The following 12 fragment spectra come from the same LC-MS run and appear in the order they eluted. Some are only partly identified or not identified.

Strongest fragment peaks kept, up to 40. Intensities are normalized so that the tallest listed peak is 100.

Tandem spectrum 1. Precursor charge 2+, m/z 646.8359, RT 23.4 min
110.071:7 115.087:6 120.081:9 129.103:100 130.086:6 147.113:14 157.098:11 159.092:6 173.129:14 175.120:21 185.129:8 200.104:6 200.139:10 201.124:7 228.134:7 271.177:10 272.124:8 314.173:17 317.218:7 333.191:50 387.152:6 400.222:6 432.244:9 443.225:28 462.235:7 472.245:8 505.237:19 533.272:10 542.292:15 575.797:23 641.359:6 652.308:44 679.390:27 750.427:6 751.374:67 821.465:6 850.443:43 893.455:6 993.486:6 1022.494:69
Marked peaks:
mz,ion
175.120,y1 +R
333.191,y3 +SA
505.237,y5 +GD
652.308,y6 +F
751.374,y7 +V
850.443,y8 +V
1022.494,y9 +D[Carbamidomethyl]
575.797,y10++ +K
271.177,b3 +AAK
443.225,b4 +D[Carbamidomethyl]
542.292,b5 +V
641.359,b6 +V
115.087,a2
200.139,int. AK
272.124,int. D[Carbamidomethyl]V
400.222,int. KD[Carbamidomethyl]V
120.081,immonium F
Peptide: AAKD[Carbamidomethyl]VVFGDSAR
Posterior probability: 90%
Precursor error: +4.0 ppm; Cleavages seen: 8 of 11; Neutral mass: 1291.657 Da

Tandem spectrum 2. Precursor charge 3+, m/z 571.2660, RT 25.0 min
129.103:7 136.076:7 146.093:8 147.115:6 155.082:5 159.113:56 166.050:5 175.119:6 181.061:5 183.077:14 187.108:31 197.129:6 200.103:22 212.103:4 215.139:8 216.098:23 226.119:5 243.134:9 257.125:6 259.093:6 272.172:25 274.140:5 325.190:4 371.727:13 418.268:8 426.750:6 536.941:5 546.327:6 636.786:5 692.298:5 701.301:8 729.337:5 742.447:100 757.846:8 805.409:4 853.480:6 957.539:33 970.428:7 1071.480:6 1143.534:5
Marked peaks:
mz,ion
147.115,y1 +K
274.140,y4++ +DRE
200.103,b2 +AQ
129.103,y1-H2O
183.077,b2-NH3
136.076,immonium Y
Peptide: AQIEEATSD[Carbamidomethyl]YDREK
Posterior probability: 10%
Alternative assignments: AQIEEATSDYDRE[Carbamidomethyl]K (5%); AQIEE[Carbamidomethyl]ATSDYDREK (5%); AQIE[Carbamidomethyl]EATSDYDREK (5%)
Neutral mass: 1710.776 Da

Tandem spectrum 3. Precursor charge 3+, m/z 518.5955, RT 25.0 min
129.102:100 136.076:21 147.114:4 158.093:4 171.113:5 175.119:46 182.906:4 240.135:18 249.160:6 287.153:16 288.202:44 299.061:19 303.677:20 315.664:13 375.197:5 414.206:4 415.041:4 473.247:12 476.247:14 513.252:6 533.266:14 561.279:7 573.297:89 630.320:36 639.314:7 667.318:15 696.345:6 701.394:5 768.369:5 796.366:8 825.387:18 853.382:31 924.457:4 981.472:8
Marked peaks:
mz,ion
175.119,y1 +R
375.197,y3 +AE
476.247,y4 +T
573.297,y5 +P
287.153,y5++
701.394,y6 +K
414.206,b3 +ARE[Carbamidomethyl]
561.279,b4 +F
853.382,b6 +YE
981.472,b7 +K
158.093,y1-NH3
825.387,a6
136.076,immonium Y
Peptide: ARE[Carbamidomethyl]FYEKPTAER
Posterior probability: 30%
Alternative assignments: [Carbamidomethyl]-AREFYEKPTAER (25%); AREFYE[Carbamidomethyl]KPTAER (10%)
Neutral mass: 1552.765 Da

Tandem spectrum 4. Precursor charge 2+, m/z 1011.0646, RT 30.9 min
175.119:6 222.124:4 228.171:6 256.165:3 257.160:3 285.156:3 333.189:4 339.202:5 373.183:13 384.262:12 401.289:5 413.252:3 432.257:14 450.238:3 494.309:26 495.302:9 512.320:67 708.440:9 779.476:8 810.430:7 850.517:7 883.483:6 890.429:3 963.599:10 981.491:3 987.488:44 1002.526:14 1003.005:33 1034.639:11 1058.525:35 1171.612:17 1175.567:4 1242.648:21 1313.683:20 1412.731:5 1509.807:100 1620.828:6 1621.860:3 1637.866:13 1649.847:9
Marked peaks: -
Peptide: unassigned
Neutral mass: 2020.115 Da

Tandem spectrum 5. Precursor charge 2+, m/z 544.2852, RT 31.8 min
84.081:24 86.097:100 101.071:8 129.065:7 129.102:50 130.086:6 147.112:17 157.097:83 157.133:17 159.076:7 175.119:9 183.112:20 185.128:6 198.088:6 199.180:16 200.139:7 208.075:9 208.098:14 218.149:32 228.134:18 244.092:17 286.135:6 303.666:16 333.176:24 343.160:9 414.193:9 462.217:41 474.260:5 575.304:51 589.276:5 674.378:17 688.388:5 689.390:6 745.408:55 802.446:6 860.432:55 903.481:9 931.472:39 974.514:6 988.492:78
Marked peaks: -
Peptide: unassigned
Neutral mass: 1086.556 Da

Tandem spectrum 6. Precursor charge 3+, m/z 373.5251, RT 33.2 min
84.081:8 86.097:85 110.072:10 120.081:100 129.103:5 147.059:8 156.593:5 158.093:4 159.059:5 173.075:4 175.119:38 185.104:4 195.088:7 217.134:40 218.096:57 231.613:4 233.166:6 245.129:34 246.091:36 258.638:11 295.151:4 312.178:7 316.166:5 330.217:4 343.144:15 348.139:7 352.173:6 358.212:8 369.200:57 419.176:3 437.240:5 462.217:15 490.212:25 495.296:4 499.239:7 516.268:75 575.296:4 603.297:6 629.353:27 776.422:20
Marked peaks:
mz,ion
175.119,y1 +R
312.178,y2 +H
156.593,y2++
369.200,y3 +G
185.104,y3++
516.268,y4 +F
258.638,y4++
629.353,y5 +I
776.422,y6 +F
437.240,y7++ +P
246.091,b2 +[Carbamyl]-MA
343.144,b3 +P
490.212,b4 +F
603.297,b5 +I
158.093,y1-NH3
295.151,y2-NH3
352.173,y3-NH3
499.239,y4-NH3
147.059,a1
218.096,a2
462.217,a4
195.088,int. GH
217.134,int. PF-CO
245.129,int. PF
316.166,int. APF
358.212,int. PFI
86.097,immonium L/I
110.072,immonium H
120.081,immonium F
Peptide: [Carbamyl]-MAPFIFGHR
Posterior probability: 85%
Precursor error: +3.9 ppm; Cleavages seen: 7 of 8; Neutral mass: 1117.553 Da

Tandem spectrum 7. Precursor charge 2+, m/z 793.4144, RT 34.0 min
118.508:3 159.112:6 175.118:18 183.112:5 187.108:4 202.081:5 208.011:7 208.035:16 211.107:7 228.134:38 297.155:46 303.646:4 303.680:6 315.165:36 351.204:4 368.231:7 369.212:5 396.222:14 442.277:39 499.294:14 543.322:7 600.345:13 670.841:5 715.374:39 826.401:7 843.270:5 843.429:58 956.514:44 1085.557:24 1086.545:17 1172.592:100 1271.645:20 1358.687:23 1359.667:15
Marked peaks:
mz,ion
175.118,y1 +R
442.277,y4 +PAV
543.322,y5 +T
715.374,y6 +D[Carbamidomethyl]
843.429,y7 +Q
956.514,y8 +L
1085.557,y9 +E
1172.592,y10 +S
1271.645,y11 +V
1358.687,y12 +S
228.134,b2 +LN
315.165,b3 +S
826.401,y7-NH3
670.841,y12-H2O++
211.107,b2-NH3
297.155,b3-H2O
396.222,b4-H2O
159.112,int. SV-CO
187.108,int. SV
202.081,int. NS
369.212,int. TPAV
Peptide: LNSVSELQD[Carbamidomethyl]TPAVR
Posterior probability: 65%
Neutral mass: 1584.814 Da

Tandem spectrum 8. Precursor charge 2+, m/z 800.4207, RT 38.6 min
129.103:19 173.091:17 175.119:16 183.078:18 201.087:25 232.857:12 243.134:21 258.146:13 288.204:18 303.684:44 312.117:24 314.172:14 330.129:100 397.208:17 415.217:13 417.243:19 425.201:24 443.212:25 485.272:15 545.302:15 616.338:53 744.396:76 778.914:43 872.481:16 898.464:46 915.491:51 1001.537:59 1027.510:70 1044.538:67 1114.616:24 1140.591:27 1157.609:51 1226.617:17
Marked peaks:
mz,ion
175.119,y1 +R
288.204,y2 +L
417.243,y3 +E
545.302,y4 +Q
616.338,y5 +A
744.396,y6 +Q
915.491,y7 +K[Carbamyl]
1044.538,y8 +E
1157.609,y9 +L
201.087,b2 +EA
330.129,b3 +E
443.212,b4 +L
898.464,y7-NH3
1027.510,y8-NH3
1140.591,y9-NH3
183.078,b2-H2O
312.117,b3-H2O
425.201,b4-H2O
173.091,a2
415.217,a4
243.134,int. EL
314.172,int. AEL
Peptide: EAELLEK[Carbamyl]QAQELR
Posterior probability: 90%
Precursor error: +0.3 ppm; Cleavages seen: 11 of 12; Neutral mass: 1598.827 Da

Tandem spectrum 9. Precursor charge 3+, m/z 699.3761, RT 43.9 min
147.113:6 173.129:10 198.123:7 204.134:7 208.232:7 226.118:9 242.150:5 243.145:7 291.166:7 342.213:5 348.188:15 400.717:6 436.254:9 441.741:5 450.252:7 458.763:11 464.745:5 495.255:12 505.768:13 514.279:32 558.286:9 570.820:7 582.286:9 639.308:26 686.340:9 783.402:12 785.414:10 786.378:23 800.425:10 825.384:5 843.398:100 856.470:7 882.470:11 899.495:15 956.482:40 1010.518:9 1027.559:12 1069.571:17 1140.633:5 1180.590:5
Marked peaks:
mz,ion
147.113,y1 +K
204.134,y2 +G
291.166,y3 +S
348.188,y4 +G
495.255,y5 +F
582.286,y6 +S
639.308,y7 +G
786.378,y8 +F
843.398,y9 +G
956.482,y10 +I
1069.571,y11 +L
243.145,b2 +[Carbamyl]-KA
342.213,b3 +V
800.425,b8
400.717,b8++
899.495,b9 +V
450.252,b9++
1027.559,b10 +Q
514.279,b10++
1140.633,b11 +L
570.820,b11++
825.384,y9-H2O
1180.590,y12-NH3
226.118,b2-NH3
783.402,b8-NH3
882.470,b9-NH3
441.741,b9-NH3++
1010.518,b10-NH3
505.768,b10-NH3++
242.150,int. QL
Peptide: [Carbamyl]-KAVSKGDAVQLIGFGSFGSGK
Posterior probability: 80%
Alternative assignments: K[Carbamyl]AVSKGDAVQLIGFGSFGSGK (5%)
Neutral mass: 2095.106 Da

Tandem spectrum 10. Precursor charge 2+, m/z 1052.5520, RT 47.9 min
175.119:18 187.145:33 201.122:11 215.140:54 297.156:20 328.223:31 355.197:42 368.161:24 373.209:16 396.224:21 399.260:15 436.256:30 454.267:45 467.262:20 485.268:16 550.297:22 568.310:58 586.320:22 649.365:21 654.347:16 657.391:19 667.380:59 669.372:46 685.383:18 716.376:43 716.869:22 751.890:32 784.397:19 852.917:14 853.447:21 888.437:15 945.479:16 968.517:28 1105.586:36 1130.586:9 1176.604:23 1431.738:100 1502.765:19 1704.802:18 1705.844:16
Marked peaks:
mz,ion
175.119,y1 +R
669.372,y5
968.517,y8 +AVE
1105.586,y9 +H
1176.604,y10 +A
1431.738,y13 +PSA
716.376,y13++
1502.765,y14 +A
751.890,y14++
852.917,y16++ +SD
888.437,y17++ +A
215.140,b2 +TL
328.223,b3 +L
399.260,b4 +A
654.347,b7-H2O
187.145,a2
Peptide: TLLASDAPSAAHAVELFAYR isolated at M+1
Posterior probability: 99%
Cleavages seen: 10 of 19; Neutral mass: 2103.089 Da (M+1 peak)

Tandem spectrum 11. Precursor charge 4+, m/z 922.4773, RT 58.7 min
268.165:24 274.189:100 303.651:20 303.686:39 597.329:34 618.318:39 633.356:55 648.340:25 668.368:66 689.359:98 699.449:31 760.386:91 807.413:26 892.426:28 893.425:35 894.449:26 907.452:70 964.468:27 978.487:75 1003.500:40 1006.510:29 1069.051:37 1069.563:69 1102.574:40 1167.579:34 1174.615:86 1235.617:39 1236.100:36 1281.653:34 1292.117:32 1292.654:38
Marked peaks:
mz,ion
274.189,y2 +VR
618.318,y5 +TQD
689.359,y6 +A
760.386,y7 +A
907.452,y8 +F
978.487,y9 +A
1174.615,y11 +PV
1069.051,y21++
1235.617,y24++ +DAF
1003.500,b10
1102.574,b11 +V
268.165,int. APV
Peptide: VFLTDVADAAVLDAFAQELNAGHAAPVAFAATQDVR isolated at M+2
Posterior probability: 45%
Alternative assignments: VFVTDIADAAVLDAFAQELNAGHAAPVAFAATQDVR isolated at M+2 (45%)
Neutral mass: 3685.880 Da (M+2 peak)

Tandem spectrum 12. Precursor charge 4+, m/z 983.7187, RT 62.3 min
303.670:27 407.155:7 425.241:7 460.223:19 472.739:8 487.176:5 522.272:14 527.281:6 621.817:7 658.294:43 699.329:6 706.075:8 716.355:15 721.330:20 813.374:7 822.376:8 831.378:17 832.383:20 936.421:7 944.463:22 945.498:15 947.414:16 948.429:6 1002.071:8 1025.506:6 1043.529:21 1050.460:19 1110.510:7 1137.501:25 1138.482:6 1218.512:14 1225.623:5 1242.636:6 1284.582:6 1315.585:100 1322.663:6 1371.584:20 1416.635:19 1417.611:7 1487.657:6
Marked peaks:
mz,ion
832.383,y7
947.414,y8 +D
1218.512,y11 +GDV
1315.585,y12 +P
658.294,y12++
1416.635,y13 +T
1487.657,y14 +A
407.155,b3 +QYD
716.355,b6 +PLV
831.378,b7 +D
944.463,b8 +L
1043.529,b9 +V
1242.636,b11 +QA
1371.584,y26-NH3++
487.176,b4-NH3
699.329,b6-NH3
813.374,b7-H2O
1025.506,b9-H2O
1225.623,b11-NH3
Peptide: QYDPLVDLVQAVTADNYFGSVFATPGDVDNNDNSLR isolated at M+2
Posterior probability: 50%
Alternative assignments: QYDPLVDLVQAVTADN[Deamidated]YFGSVFATPGDVDNNDNSLR isolated at M+1 (35%)
Neutral mass: 3930.846 Da (M+2 peak)

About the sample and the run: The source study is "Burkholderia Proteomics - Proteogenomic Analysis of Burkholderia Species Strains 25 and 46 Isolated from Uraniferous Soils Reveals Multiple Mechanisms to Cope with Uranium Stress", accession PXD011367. The sample is from Burkholderia sp. H5.7(2011). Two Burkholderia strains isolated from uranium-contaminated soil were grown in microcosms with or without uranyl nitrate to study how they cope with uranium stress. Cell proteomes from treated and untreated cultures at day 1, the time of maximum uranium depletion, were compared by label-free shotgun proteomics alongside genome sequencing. Sample details: strain: SRS-46; genome: SAMN08567954; material: cells; treatment: untreated (no uranium); dose: 0 µM uranium; time: 1 day; medium: 4 M medium with 0.04% yeast extract. The peptides result from digestion with trypsin. Spectrometer: Q Exactive.